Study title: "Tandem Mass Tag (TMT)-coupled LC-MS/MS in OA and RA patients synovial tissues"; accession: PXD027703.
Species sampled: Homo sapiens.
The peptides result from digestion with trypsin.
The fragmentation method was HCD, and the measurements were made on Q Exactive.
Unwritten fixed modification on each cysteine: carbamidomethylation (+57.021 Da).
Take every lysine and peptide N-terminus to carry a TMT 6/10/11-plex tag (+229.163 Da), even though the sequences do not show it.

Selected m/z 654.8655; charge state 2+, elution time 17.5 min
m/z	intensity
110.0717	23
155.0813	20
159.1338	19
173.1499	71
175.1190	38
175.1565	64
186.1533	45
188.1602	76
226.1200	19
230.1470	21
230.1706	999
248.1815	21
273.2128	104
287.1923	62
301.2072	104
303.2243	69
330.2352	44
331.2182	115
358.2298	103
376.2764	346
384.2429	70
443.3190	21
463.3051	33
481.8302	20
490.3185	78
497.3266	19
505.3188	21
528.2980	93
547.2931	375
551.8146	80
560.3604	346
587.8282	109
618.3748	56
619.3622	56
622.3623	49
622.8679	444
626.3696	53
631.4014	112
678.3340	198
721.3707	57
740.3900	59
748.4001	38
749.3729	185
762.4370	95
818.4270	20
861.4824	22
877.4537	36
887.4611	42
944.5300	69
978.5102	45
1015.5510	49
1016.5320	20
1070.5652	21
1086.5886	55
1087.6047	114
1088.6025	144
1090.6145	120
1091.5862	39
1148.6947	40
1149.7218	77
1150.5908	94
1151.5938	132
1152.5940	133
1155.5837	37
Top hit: TTDMAPSK, 99%
Modifications: only the fixed ones
Molecular formula: C50[13C]8H99N11[15N]2O18S
Precursor error: +0.3 ppm
Share of listed intensity explained: 47%
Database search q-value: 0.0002
Protein: Microtubule-associated protein 4 (MAP4, P27816)
Taxon: Homo sapiens
Order not shown by the fragments: none
Peak labels: 230.1706 cleaved tag, 547.2931 b3, 560.3604 y3, 376.2764 y1, 678.3340 b4, 749.3729 b5, 331.2182 b1, 631.4014 y4, 762.4370 y5, 303.2243 a1, 721.3707 a5, 978.5102 y7, 877.4537 y6, 463.3051 y2